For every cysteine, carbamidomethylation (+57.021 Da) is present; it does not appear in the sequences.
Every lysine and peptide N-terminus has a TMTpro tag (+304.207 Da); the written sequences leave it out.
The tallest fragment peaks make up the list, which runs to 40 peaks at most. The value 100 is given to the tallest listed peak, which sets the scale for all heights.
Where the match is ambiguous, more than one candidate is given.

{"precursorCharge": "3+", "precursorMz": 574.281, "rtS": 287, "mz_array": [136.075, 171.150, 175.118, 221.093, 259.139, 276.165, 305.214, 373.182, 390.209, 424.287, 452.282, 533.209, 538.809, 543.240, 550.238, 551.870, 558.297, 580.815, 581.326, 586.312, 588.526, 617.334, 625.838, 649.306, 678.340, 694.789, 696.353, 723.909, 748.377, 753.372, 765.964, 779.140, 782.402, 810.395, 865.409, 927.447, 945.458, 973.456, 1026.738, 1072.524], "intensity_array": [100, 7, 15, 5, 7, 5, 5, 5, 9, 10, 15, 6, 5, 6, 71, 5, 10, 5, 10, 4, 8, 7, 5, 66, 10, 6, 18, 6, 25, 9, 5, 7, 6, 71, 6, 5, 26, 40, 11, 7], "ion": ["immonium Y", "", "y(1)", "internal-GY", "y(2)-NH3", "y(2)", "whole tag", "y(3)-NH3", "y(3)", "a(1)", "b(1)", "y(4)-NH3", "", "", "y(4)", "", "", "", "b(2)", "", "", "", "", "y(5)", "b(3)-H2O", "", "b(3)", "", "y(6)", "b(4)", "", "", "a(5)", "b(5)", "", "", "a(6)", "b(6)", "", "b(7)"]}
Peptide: FEDGGYVVCNTR, very strong
Theoretical neutral mass: 1719.8211 Da
Bonds covered: 11 of 11
Precursor neutral mass: 1719.821 Da

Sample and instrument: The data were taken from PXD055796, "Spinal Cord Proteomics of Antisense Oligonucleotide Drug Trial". Species sampled: Homo sapiens. Sample details: run type: fraction series; material: spinal cord tissue; extract: high-pH reversed-phase peptide fraction; fraction: 60. Digested with trypsin. Spectra were acquired by HCD fragmentation; the instrument was Orbitrap Astral.